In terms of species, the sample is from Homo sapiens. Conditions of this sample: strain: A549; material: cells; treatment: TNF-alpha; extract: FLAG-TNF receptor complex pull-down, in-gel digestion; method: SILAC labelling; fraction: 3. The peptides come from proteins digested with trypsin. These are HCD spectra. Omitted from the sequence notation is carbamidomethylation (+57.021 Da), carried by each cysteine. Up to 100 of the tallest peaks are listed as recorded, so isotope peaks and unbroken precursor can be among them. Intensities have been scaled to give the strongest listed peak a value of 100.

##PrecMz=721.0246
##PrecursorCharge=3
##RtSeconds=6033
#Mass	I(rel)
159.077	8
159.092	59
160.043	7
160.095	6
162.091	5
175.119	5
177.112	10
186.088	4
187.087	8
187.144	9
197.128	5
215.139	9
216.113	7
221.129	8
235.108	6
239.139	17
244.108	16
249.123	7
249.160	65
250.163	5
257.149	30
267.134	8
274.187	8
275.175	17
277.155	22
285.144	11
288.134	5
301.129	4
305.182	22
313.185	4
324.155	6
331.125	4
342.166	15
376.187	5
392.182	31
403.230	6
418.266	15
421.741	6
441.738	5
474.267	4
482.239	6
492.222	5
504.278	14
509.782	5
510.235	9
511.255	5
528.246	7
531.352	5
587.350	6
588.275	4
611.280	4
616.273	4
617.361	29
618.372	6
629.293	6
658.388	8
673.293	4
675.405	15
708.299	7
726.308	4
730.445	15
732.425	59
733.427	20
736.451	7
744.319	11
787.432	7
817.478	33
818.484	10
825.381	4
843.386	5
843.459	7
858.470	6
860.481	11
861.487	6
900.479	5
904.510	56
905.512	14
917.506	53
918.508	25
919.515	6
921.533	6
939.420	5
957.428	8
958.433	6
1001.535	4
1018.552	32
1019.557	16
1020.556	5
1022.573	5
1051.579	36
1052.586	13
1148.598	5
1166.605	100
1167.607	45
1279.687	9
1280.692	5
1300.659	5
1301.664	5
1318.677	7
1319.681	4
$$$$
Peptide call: [Acetyl]-EIGWTDVGGWTGQGGSILGTK (99%)
Chemical formula: C96H145N25O32
Intensity explained: 41%
Bonds covered: 15 of 20
Organism: Homo sapiens
Neutral mass: 2160.052 Da
Marked peaks:
m/z 159.09: immonium W
m/z 160.10: immonium W M+1
m/z 257.15: a2
m/z 267.13: b2-18
m/z 285.14: b2
m/z 301.13: int GGW
m/z 305.18: y3
m/z 324.16: b3-18
m/z 342.17: b3
m/z 418.27: y4
m/z 421.74: y9-18(2+)
m/z 509.78: y11(2+)
m/z 510.24: b4-18
m/z 528.25: b4
m/z 531.35: y5
m/z 611.28: b5-18
m/z 629.29: b5
m/z 675.41: y7
m/z 726.31: b6-18
m/z 732.43: y8
m/z 733.43: y8 M+1
m/z 744.32: b6
m/z 825.38: b7-18
m/z 843.39: b7
m/z 843.46: y9-17
m/z 860.48: y9
m/z 861.49: y9 M+1
m/z 900.48: y10-17
m/z 917.51: y10
m/z 918.51: y10 M+1
m/z 919.52: y10 M+2
m/z 939.42: b9-18
m/z 957.43: b9
m/z 958.43: b9 M+1
m/z 1001.54: y11-17
m/z 1018.55: y11
m/z 1019.56: y11 M+1
m/z 1020.56: y11 M+2
m/z 1300.66: y14-18
m/z 1301.66: y14-18 M+1
m/z 1318.68: y14
m/z 1319.68: y14 M+1